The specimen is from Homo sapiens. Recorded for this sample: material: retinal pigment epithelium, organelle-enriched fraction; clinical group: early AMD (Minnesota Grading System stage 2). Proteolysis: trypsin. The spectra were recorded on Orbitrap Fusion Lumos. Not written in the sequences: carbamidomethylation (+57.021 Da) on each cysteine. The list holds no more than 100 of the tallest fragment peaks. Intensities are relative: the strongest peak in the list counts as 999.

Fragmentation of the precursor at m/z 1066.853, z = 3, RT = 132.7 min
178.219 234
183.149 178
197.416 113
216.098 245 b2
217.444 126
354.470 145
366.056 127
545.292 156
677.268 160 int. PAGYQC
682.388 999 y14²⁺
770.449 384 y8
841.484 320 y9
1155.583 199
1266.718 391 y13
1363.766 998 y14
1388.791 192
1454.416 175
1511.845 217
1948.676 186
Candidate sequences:
#1 NTAPAGYQCPSCNGPIFPPTNLAGPVASALR, low
Observed mass: 3197.537 Da